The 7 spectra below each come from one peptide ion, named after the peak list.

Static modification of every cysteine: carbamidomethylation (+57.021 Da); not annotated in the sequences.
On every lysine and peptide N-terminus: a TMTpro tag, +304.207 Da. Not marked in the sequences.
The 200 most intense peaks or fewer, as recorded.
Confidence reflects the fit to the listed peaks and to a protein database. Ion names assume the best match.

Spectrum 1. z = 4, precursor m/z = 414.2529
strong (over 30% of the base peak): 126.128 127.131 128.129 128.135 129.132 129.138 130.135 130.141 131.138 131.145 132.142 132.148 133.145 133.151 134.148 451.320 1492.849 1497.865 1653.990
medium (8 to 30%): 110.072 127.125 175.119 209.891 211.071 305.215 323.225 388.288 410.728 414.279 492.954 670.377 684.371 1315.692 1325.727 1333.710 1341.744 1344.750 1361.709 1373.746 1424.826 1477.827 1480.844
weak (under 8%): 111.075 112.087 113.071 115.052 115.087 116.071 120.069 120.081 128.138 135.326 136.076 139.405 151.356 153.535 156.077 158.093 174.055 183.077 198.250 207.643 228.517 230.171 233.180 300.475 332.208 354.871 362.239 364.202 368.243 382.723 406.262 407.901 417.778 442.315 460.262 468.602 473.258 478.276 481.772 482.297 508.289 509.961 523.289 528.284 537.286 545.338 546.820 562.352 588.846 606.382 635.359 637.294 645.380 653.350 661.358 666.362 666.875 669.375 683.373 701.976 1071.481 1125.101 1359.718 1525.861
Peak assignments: 112.087 -> Imm-R-NH3; 126.128 -> reporter ion; 127.125 -> reporter ion; 127.131 -> reporter ion; 128.129 -> reporter ion; 128.135 -> reporter ion; 128.138 -> reporter ion; 129.132 -> reporter ion; 129.138 -> reporter ion; 130.135 -> reporter ion; 130.141 -> reporter ion; 131.138 -> reporter ion; 131.145 -> reporter ion; 132.142 -> reporter ion; 132.148 -> reporter ion; 133.145 -> reporter ion; 133.151 -> reporter ion; 134.148 -> reporter ion; 158.093 -> y(1)-NH3; 175.119 -> y(1); 305.215 -> tag ion; 368.243 -> y(4) 2+; 406.262 -> b(1); 410.728 -> b(4) 2+; 417.778 -> y(5) 2+; 460.262 -> b(5) 2+; 482.297 -> y(6) 2+; 545.338 -> b(2)-NH3; 546.820 -> y(7) 2+; 1653.990 -> prec
Peptide: TREEVAGKR
Confidence: good, 90%
Mass error: +0.4 ppm
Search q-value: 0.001

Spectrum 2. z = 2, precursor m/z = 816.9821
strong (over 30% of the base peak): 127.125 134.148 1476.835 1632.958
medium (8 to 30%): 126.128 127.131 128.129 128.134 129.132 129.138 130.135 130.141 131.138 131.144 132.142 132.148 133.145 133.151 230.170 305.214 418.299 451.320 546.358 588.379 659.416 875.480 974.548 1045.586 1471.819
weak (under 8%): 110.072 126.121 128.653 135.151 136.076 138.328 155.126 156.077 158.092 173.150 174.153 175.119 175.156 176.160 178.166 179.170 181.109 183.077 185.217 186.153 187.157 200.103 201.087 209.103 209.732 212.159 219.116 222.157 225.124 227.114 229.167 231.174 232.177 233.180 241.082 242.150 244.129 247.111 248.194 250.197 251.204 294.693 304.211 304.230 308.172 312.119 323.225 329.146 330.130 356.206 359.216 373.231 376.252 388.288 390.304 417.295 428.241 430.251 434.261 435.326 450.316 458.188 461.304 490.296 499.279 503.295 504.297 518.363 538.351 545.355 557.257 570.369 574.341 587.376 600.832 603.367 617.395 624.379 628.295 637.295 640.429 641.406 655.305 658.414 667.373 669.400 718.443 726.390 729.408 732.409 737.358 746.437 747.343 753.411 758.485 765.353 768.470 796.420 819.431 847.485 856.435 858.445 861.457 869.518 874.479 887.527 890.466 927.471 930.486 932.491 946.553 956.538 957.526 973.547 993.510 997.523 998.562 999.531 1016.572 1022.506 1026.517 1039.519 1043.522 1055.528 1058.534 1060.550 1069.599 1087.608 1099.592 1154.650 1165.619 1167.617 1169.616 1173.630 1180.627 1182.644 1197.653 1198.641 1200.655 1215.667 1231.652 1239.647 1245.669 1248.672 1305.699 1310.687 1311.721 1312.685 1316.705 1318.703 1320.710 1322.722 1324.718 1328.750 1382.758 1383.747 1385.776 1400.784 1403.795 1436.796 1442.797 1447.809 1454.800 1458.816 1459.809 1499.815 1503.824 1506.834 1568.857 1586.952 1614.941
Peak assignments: 110.072 -> Imm-H; 126.121 -> reporter ion; 126.128 -> reporter ion; 127.125 -> reporter ion; 127.131 -> reporter ion; 128.129 -> reporter ion; 128.134 -> reporter ion; 129.132 -> reporter ion; 129.138 -> reporter ion; 130.135 -> reporter ion; 130.141 -> reporter ion; 131.138 -> reporter ion; 131.144 -> reporter ion; 132.142 -> reporter ion; 132.148 -> reporter ion; 133.145 -> reporter ion; 133.151 -> reporter ion; 134.148 -> reporter ion; 135.151 -> reporter ion; 181.109 -> internal-AH-CO; 183.077 -> internal-AE-H2O; 200.103 -> internal-QA; 201.087 -> internal-AE; 209.103 -> internal-AH; 305.214 -> tag ion; 308.172 -> internal-VAH; 312.119 -> internal-AEE-H2O; 329.146 -> internal-QAE; 330.130 -> internal-AEE; 390.304 -> a(1); 418.299 -> b(1); 451.320 -> y(1); 458.188 -> internal-QAEE; 518.363 -> a(2); 546.358 -> b(2); 570.369 -> y(2)-H2O; 588.379 -> y(2); 617.395 -> b(3); 641.406 -> y(3)-H2O; 659.416 -> y(3); 718.443 -> a(4); 729.408 -> b(4)-NH3; 746.437 -> b(4); 758.485 -> y(4); 847.485 -> a(5); 858.445 -> b(5)-NH3; 869.518 -> y(5)-H2O; 875.480 -> b(5); 887.527 -> y(5); 946.553 -> a(6); 956.538 -> b(6)-H2O; 957.526 -> b(6)-NH3; 974.548 -> b(6); 998.562 -> y(6)-H2O; 1016.572 -> y(6); 1045.586 -> b(7); 1069.599 -> y(7)-H2O; 1087.608 -> y(7); 1154.650 -> a(8); 1165.619 -> b(8)-NH3; 1182.644 -> b(8); 1197.653 -> y(8)-H2O; 1198.641 -> y(8)-NH3; 1215.667 -> y(8); 1632.958 -> prec
Peptide: LQAEEVAHK
Confidence: firm, 99%
Mass error: +0.3 ppm
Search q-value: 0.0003

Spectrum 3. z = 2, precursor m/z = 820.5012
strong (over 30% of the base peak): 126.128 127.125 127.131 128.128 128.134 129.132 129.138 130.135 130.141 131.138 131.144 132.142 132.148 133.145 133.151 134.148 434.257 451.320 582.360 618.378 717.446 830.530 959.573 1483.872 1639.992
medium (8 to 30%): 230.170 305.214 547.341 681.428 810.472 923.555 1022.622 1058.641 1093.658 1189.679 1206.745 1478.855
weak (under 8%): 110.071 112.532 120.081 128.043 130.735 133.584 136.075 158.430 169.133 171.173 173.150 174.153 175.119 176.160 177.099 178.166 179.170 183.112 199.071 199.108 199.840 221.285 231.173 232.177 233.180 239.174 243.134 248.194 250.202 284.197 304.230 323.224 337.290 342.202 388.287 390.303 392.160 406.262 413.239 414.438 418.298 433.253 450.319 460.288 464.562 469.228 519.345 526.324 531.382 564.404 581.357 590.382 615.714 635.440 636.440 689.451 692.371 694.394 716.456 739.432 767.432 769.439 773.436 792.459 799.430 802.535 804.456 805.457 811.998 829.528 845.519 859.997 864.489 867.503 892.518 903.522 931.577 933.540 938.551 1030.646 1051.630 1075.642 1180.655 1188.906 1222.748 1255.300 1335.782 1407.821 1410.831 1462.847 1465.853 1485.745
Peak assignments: 126.128 -> reporter ion; 127.125 -> reporter ion; 127.131 -> reporter ion; 128.128 -> reporter ion; 128.134 -> reporter ion; 129.132 -> reporter ion; 129.138 -> reporter ion; 130.135 -> reporter ion; 130.141 -> reporter ion; 131.138 -> reporter ion; 131.144 -> reporter ion; 132.142 -> reporter ion; 132.148 -> reporter ion; 133.145 -> reporter ion; 133.151 -> reporter ion; 134.148 -> reporter ion; 243.134 -> internal-LE; 284.197 -> internal-LAV; 305.214 -> tag ion; 342.202 -> internal-VLE; 406.262 -> a(1); 413.239 -> internal-AVLE; 434.257 -> b(1); 451.320 -> y(1); 519.345 -> a(2); 547.341 -> b(2); 582.360 -> y(2); 590.382 -> a(3); 618.378 -> b(3); 681.428 -> y(3); 689.451 -> a(4); 717.446 -> b(4); 792.459 -> y(4)-H2O; 802.535 -> a(5); 810.472 -> y(4); 830.530 -> b(5); 923.555 -> y(5); 931.577 -> a(6); 959.573 -> b(6); 1022.622 -> y(6); 1030.646 -> a(7); 1058.641 -> b(7); 1075.642 -> y(7)-H2O; 1093.658 -> y(7); 1189.679 -> b(8); 1206.745 -> y(8); 1639.992 -> prec
Peptide: ELAVLEVMK
Confidence: firm, 99%
Mass error: +0.2 ppm
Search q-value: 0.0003

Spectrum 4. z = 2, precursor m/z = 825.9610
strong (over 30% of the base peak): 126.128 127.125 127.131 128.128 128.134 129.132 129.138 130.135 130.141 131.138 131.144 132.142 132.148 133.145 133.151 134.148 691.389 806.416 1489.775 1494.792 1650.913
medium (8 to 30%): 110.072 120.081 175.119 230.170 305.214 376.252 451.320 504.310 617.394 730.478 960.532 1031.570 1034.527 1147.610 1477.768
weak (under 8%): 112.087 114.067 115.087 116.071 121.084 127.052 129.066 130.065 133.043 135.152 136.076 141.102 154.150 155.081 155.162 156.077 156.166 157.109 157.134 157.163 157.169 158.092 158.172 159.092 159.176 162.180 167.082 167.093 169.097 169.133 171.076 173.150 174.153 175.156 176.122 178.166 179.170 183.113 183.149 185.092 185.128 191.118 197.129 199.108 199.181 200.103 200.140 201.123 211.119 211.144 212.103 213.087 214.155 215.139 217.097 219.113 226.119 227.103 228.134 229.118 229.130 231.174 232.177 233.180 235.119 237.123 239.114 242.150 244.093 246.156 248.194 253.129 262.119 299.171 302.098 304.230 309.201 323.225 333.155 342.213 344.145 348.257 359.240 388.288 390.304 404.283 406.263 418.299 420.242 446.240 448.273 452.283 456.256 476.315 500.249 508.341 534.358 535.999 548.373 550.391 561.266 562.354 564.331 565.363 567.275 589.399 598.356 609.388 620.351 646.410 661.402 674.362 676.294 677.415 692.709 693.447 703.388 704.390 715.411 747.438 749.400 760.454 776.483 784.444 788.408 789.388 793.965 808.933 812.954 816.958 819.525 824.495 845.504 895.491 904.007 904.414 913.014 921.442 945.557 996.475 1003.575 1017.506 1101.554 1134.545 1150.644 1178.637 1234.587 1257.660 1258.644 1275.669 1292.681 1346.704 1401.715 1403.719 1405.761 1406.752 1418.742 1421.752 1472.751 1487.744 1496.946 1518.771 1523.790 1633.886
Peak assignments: 112.087 -> Imm-R-NH3; 120.081 -> Imm-F; 121.084 -> Imm-F M+1; 126.128 -> reporter ion; 127.125 -> reporter ion; 127.131 -> reporter ion; 128.128 -> reporter ion; 128.134 -> reporter ion; 129.132 -> reporter ion; 129.138 -> reporter ion; 130.135 -> reporter ion; 130.141 -> reporter ion; 131.138 -> reporter ion; 131.144 -> reporter ion; 132.142 -> reporter ion; 132.148 -> reporter ion; 133.145 -> reporter ion; 133.151 -> reporter ion; 134.148 -> reporter ion; 135.152 -> reporter ion; 157.109 -> y(1)-H2O; 158.092 -> y(1)-NH3; 175.119 -> y(1); 176.122 -> y(1) M+1; 229.130 -> y(2)-NH3; 246.156 -> y(2); 299.171 -> internal-NLA; 302.098 -> internal-DDA; 305.214 -> tag ion; 333.155 -> internal-AFN; 342.213 -> y(3)-NH3; 344.145 -> internal-IDD; 348.257 -> a(1); 359.240 -> y(3); 376.252 -> b(1); 446.240 -> internal-AFNL; 456.256 -> y(4)-NH3; 476.315 -> a(2); 504.310 -> b(2); 589.399 -> a(3); 617.394 -> b(3); 620.351 -> y(5); 674.362 -> y(6)-NH3; 691.389 -> y(6); 730.478 -> b(4); 788.408 -> y(7)-H2O; 789.388 -> y(7)-NH3; 806.416 -> y(7); 816.958 -> prec-H2O 2+; 845.504 -> b(5); 904.414 -> y(8)-NH3; 921.442 -> y(8); 960.532 -> b(6); 1003.575 -> a(7); 1017.506 -> y(9)-NH3; 1031.570 -> b(7); 1034.527 -> y(9); 1147.610 -> y(10); 1150.644 -> a(8); 1178.637 -> b(8); 1257.660 -> y(11)-H2O; 1258.644 -> y(11)-NH3; 1275.669 -> y(11); 1292.681 -> b(9); 1405.761 -> b(10); 1406.752 -> b(10) M+1; 1650.913 -> prec
Peptide: AQIIDDAFNLAR
Confidence: firm, 99%
Mass error: +0.8 ppm
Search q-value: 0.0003

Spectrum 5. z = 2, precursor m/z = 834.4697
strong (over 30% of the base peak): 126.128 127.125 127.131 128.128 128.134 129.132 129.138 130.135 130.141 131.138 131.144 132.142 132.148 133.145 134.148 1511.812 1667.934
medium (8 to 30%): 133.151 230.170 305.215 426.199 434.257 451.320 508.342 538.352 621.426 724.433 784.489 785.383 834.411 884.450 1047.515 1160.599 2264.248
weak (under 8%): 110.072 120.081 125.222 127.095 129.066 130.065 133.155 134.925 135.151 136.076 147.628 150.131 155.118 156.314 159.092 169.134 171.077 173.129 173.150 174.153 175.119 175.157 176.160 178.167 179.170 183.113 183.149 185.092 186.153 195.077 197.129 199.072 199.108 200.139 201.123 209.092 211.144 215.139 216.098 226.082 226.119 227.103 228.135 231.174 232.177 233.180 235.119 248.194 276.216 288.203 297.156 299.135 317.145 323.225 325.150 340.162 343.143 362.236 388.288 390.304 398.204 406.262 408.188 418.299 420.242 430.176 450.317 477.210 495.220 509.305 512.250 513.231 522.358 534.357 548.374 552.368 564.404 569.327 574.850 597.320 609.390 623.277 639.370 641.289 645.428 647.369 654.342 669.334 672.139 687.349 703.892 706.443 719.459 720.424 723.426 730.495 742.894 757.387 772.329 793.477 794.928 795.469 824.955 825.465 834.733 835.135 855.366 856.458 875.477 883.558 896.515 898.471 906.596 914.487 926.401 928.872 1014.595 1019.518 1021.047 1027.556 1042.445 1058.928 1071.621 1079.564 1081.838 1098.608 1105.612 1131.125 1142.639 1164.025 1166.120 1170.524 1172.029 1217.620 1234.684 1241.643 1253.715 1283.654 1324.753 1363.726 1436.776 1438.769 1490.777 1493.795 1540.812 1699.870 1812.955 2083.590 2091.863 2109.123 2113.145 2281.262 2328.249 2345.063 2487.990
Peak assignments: 126.128 -> reporter ion; 127.125 -> reporter ion; 127.131 -> reporter ion; 128.128 -> reporter ion; 128.134 -> reporter ion; 129.132 -> reporter ion; 129.138 -> reporter ion; 130.135 -> reporter ion; 130.141 -> reporter ion; 131.138 -> reporter ion; 131.144 -> reporter ion; 132.142 -> reporter ion; 132.148 -> reporter ion; 133.145 -> reporter ion; 133.151 -> reporter ion; 133.155 -> reporter ion; 134.148 -> reporter ion; 135.151 -> reporter ion; 136.076 -> Imm-Y; 305.215 -> tag ion; 406.262 -> a(1); 434.257 -> b(1); 451.320 -> y(1); 508.342 -> y(2); 569.327 -> a(2); 597.320 -> b(2); 621.426 -> y(3); 654.342 -> b(3); 757.387 -> a(4); 784.489 -> y(4); 785.383 -> b(4); 825.465 -> prec-H2O 2+; 856.458 -> a(5); 883.558 -> y(5); 884.450 -> b(5); 1014.595 -> y(6); 1019.518 -> a(6); 1047.515 -> b(6); 1071.621 -> y(7); 1160.599 -> b(7); 1217.620 -> b(8); 1234.684 -> y(8); 1667.934 -> prec
Peptide: EYGMVYLGK
Confidence: firm, 99%
Mass error: -0.1 ppm
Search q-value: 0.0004

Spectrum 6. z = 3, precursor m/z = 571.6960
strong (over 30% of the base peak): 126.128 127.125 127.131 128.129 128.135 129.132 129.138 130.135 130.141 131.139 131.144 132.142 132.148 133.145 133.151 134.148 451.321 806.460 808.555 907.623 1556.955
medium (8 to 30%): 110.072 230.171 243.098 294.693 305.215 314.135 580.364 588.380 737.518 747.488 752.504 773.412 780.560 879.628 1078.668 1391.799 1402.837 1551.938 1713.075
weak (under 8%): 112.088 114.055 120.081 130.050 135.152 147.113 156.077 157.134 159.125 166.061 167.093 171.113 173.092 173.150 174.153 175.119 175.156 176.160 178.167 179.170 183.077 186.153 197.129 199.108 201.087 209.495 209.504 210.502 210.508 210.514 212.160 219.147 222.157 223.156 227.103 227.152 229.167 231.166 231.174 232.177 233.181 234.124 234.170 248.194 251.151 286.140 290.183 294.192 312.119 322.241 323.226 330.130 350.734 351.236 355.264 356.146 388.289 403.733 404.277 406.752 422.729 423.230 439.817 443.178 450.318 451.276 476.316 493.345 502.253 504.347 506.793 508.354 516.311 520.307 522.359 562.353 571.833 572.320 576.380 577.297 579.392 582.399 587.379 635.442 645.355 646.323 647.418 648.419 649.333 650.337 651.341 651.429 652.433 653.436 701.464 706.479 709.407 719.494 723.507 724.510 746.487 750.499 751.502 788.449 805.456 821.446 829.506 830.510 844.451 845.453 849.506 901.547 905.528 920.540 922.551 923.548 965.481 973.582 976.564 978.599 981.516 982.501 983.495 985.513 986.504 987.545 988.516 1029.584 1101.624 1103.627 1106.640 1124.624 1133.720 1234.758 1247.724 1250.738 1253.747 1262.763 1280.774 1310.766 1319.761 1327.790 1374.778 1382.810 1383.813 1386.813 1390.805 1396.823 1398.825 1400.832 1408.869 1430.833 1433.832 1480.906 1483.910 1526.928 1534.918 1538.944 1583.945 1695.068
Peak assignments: 126.128 -> reporter ion; 127.125 -> reporter ion; 127.131 -> reporter ion; 128.129 -> reporter ion; 128.135 -> reporter ion; 129.132 -> reporter ion; 129.138 -> reporter ion; 130.135 -> reporter ion; 130.141 -> reporter ion; 131.139 -> reporter ion; 131.144 -> reporter ion; 132.142 -> reporter ion; 132.148 -> reporter ion; 133.145 -> reporter ion; 133.151 -> reporter ion; 134.148 -> reporter ion; 135.152 -> reporter ion; 305.215 -> tag ion; 356.146 -> internal-PEE; 403.733 -> y(4) 2+; 451.321 -> y(1); 562.353 -> y(2)-H2O; 580.364 -> y(2); 709.407 -> y(3); 737.518 -> b(1); 780.560 -> a(2); 788.449 -> y(4)-H2O; 806.460 -> y(4); 808.555 -> b(2); 879.628 -> a(3); 905.528 -> y(5); 907.623 -> b(3); 976.564 -> y(6); 1133.720 -> b(5); 1262.763 -> b(6); 1713.075 -> prec
Peptide: KAVPEEK
Confidence: firm, 99%
Mass error: +0.4 ppm
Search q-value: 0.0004

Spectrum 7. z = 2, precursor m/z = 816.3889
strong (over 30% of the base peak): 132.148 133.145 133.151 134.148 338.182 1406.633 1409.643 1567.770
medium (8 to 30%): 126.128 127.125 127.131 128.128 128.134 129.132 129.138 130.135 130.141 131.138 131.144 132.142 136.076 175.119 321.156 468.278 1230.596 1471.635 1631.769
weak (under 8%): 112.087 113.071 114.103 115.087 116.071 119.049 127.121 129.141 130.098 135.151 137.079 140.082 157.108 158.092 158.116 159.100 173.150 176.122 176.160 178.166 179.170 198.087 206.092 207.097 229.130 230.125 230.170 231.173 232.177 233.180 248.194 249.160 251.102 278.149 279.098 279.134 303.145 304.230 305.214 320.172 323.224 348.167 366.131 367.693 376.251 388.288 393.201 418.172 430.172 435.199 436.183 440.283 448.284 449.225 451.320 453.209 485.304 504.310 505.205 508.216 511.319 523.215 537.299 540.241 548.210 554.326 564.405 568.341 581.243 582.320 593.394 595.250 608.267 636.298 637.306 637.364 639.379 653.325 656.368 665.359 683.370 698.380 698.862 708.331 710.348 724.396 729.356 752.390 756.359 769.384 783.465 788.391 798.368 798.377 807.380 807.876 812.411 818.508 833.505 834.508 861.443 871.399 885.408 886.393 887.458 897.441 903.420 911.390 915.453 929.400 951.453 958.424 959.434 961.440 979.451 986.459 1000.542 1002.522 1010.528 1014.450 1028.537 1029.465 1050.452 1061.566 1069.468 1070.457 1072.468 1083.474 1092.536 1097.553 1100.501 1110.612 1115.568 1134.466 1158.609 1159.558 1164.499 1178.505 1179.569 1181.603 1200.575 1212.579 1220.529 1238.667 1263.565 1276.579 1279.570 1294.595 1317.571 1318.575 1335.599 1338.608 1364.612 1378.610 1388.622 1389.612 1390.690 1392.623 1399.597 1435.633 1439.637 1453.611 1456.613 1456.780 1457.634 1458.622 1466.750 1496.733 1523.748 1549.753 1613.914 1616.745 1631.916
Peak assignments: 112.087 -> Imm-R-NH3; 126.128 -> reporter ion; 127.121 -> reporter ion; 127.125 -> reporter ion; 127.131 -> reporter ion; 128.128 -> reporter ion; 128.134 -> reporter ion; 129.132 -> reporter ion; 129.138 -> reporter ion; 129.141 -> reporter ion; 130.135 -> reporter ion; 130.141 -> reporter ion; 131.138 -> reporter ion; 131.144 -> reporter ion; 132.142 -> reporter ion; 132.148 -> reporter ion; 133.145 -> reporter ion; 133.151 -> reporter ion; 134.148 -> reporter ion; 135.151 -> reporter ion; 136.076 -> Imm-Y; 137.079 -> Imm-Y M+1; 157.108 -> y(1)-H2O; 158.092 -> y(1)-NH3; 175.119 -> y(1); 176.122 -> y(1) M+1; 305.214 -> tag ion; 320.172 -> y(2)-H2O; 321.156 -> y(2)-NH3; 338.182 -> y(2); 366.131 -> internal-SDY; 435.199 -> y(3)-H2O; 436.183 -> y(3)-NH3; 440.283 -> a(1); 453.209 -> y(3); 468.278 -> b(1); 523.215 -> y(4)-NH3; 540.241 -> y(4); 554.326 -> a(2); 582.320 -> b(2); 636.298 -> y(5)-NH3; 653.325 -> y(5); 665.359 -> b(3)-CH4SO; 729.356 -> b(3); 752.390 -> b(4)-CH4SO; 798.377 -> b(4)-H2O; 807.380 -> prec-H2O 2+; 807.876 -> prec-NH3 2+; 885.408 -> y(7)-H2O; 886.393 -> y(7)-NH3; 903.420 -> y(7); 915.453 -> b(5)-CH4SO; 951.453 -> a(5); 961.440 -> b(5)-H2O; 979.451 -> b(5); 986.459 -> y(8)-CH4SO; 1028.537 -> b(6)-CH4SO; 1050.452 -> y(8); 1092.536 -> b(6); 1100.501 -> y(9)-CH4SO; 1115.568 -> b(7)-CH4SO; 1164.499 -> y(9); 1179.569 -> b(7); 1230.596 -> b(8)-CH4SO; 1276.579 -> b(8)-H2O; 1294.595 -> b(8); 1439.637 -> b(9)-H2O; 1631.769 -> prec
Peptide: YNM[+15.9949]SYISDYR
Confidence: firm, 99%
Mass error: +0.6 ppm
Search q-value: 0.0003

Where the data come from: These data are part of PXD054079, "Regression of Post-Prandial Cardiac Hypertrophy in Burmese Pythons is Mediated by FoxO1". Sample organism: Python bivittatus. Enzymatic digestion was performed using trypsin. Run on Q Exactive HF-X. Fragment peaks have been charge-reduced to 1+ wherever their charge could be determined.